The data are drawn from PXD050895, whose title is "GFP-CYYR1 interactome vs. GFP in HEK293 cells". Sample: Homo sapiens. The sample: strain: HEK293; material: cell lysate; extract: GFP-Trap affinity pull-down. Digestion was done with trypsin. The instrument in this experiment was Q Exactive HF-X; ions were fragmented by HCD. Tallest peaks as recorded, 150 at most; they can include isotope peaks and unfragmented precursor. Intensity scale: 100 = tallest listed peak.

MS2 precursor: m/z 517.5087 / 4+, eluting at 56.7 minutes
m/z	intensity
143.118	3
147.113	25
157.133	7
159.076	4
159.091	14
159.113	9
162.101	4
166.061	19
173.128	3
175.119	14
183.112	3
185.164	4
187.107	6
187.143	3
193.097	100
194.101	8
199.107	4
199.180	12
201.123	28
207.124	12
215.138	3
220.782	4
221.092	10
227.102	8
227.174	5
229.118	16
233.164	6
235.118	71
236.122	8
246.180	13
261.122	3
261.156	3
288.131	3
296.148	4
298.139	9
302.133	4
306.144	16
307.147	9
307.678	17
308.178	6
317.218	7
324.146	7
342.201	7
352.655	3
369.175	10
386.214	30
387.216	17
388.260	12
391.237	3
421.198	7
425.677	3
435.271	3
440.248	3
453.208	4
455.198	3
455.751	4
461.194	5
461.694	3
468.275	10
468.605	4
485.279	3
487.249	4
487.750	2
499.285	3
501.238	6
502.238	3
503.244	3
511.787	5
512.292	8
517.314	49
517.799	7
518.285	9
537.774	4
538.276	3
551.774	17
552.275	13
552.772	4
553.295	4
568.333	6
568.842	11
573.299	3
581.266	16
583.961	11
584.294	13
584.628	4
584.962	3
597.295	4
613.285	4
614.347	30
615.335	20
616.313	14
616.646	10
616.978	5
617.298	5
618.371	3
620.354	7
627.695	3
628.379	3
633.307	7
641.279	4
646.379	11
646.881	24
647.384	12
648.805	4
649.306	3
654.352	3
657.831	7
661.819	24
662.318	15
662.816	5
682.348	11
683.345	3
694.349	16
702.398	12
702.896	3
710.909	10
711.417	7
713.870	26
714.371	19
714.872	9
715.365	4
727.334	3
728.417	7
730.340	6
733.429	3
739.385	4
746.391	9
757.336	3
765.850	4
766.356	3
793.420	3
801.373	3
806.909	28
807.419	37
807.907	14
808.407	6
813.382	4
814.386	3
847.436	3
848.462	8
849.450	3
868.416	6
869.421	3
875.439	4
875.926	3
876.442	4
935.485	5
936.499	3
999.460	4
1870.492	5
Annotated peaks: [(147.113, "y1"), (159.091, "imm W"), (159.113, "y3^2"), (193.097, "a2"), (194.101, "a2 M+1"), (221.092, "b2"), (246.180, "y2"), (298.139, "internal-PEA"), (307.678, "y6^2"), (308.178, "y6^2 M+1"), (317.218, "y3"), (369.175, "internal-PEAA"), (421.198, "internal-PHW"), (455.198, "b4"), (499.285, "y5-H2O"), (551.774, "y10^2"), (552.275, "y10^2 M+1"), (552.772, "y10^2 M+2"), (583.961, "y15^3"), (584.294, "y15^3 M+1"), (584.628, "y15^3 M+2"), (584.962, "y15^3 M+3"), (597.295, "b10^2"), (613.285, "a5"), (614.347, "y6"), (616.313, "y16^3"), (616.646, "y16^3 M+1"), (616.978, "y16^3 M+2"), (641.279, "b5"), (661.819, "b11^2"), (662.318, "b11^2 M+1"), (662.816, "b11^2 M+2"), (682.348, "internal-PARIDE"), (713.870, "y13^2"), (714.371, "y13^2 M+1"), (714.872, "y13^2 M+2"), (727.334, "b12^2"), (806.909, "y14^2"), (875.439, "y15^2")]
ID: GYPHWPARIDEMPEAAVK
Posterior probability: 99%
Modifications: none | Elemental formula: C94H139N25O26S | Precursor error: +0.6 ppm | Intensity explained: 37% | Bond coverage: 11 of 17 | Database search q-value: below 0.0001 | Species: Homo sapiens | Measured neutral mass: 2066.006 Da